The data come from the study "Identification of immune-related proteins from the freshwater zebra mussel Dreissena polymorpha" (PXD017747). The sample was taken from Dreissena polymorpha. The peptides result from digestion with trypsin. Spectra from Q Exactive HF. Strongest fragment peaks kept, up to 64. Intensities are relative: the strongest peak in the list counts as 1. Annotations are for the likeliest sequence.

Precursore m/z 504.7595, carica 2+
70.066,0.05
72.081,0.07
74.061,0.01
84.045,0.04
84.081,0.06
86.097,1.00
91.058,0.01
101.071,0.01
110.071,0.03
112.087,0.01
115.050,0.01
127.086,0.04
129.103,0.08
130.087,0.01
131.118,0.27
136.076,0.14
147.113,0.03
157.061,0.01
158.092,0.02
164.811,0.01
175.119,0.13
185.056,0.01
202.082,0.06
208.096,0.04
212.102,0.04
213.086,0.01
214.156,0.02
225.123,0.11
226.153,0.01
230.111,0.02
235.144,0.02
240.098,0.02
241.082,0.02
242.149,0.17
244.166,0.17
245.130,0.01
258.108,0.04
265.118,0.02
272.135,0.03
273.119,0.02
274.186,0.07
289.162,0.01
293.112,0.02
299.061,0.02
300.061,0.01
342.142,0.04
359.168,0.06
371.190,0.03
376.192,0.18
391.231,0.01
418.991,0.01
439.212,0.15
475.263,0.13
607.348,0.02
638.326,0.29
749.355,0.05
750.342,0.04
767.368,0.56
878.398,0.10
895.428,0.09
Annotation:
175.119 y1
289.162 y2
376.192 y3
475.263 y4
638.326 y5
767.368 y6
895.428 y7
242.149 b2
371.190 b3
158.092 y1-NH3
272.135 y2-NH3
359.168 y3-NH3
749.355 y6-H2O
750.342 y6-NH3
878.398 y7-NH3
439.212 y7-H2O²⁺
225.123 b2-NH3
214.156 a2
202.082 int. SN
240.098 int. QE-H2O
258.108 int. QE
265.118 int. EY-CO
293.112 int. EY
72.081 V immonium
84.045 E-H2O immonium
86.097 L/I immonium
101.071 Q immonium
112.087 R-NH3 immonium
136.076 Y immonium
ID: IQEYVSNR
ID confidence: 99%
Theoretical neutral mass: 1007.5036 Da
Precursor error: +0.8 ppm
Bond coverage: 7 of 7